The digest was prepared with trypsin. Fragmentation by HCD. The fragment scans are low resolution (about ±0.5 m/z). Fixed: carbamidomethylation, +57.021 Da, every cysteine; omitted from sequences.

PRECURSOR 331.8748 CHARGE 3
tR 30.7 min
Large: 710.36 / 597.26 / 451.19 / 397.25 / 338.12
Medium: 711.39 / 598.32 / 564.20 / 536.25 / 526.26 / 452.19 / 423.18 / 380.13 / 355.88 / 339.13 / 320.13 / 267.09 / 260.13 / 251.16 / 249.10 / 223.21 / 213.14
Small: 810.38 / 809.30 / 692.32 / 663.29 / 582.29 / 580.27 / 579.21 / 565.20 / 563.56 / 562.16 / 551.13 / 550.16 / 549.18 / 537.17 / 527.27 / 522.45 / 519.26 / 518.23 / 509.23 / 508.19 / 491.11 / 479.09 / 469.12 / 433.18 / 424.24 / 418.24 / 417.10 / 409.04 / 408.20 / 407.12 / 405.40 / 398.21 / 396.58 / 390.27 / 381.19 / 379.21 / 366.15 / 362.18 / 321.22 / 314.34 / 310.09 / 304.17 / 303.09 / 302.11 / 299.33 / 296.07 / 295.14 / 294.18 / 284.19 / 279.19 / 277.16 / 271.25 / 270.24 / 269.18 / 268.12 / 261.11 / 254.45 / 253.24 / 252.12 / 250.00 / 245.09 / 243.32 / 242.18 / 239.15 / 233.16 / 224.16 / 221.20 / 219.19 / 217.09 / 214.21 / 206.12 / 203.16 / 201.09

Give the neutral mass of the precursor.
(m/z − 1.00728) × 3 = 992.603 Da.

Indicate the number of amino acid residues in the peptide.
9 residues.

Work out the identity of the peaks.
  260.13 y2
  526.26 y4
  710.36 y6
  355.88 y6²⁺
  284.19 b3
  242.18 y2-H2O
  380.13 y3-NH3
  397.25 y3 or b4
  597.26 y5 or b6
  381.19 y3-NH3 M+1
  527.27 y4 M+1
  711.39 y6 M+1

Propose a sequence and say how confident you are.
AIVLAEHLK (prob. 0.99)

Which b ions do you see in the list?
b3.

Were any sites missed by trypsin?
None.

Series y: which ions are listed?
y2, y4 and y6.

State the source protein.
Guanylate kinase (gmk, O34328), residues 181 to 189.